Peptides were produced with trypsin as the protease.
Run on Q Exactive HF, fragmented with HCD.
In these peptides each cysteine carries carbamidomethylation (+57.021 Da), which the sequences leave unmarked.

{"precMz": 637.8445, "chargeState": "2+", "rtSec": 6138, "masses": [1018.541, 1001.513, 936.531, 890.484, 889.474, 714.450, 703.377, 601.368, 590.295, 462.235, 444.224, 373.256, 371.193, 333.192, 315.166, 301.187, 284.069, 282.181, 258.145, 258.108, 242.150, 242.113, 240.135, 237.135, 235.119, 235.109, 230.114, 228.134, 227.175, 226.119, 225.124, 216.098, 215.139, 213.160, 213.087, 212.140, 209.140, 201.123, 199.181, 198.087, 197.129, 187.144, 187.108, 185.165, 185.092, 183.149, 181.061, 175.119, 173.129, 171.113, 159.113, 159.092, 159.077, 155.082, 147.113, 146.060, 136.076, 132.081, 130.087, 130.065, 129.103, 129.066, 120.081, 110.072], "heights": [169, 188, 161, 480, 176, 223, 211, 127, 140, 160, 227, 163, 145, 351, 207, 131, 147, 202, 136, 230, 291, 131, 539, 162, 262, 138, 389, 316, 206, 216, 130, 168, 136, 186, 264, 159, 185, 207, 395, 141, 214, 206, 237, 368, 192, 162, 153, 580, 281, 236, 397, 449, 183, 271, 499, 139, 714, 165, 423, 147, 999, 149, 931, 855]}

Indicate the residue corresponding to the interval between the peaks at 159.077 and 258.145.
Observed 99.068, residue mass 99.068, matched to valine (V).

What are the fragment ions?
* 147.113 = y1 +K
* 333.192 = y2 +W
* 462.235 = y3 +E
* 590.295 = y4 +Q
* 703.377 = y5 +L
* 889.474 = y7 +SV
* 159.077 = b2 +AS
* 258.145 = b3 +V
* 129.103 = y1-H2O
* 130.087 = y1-NH3
* 444.224 = y3-H2O
* 240.135 = b3-H2O
* 159.092 = Imm-W

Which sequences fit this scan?
ASVQSVLQEWK (firm)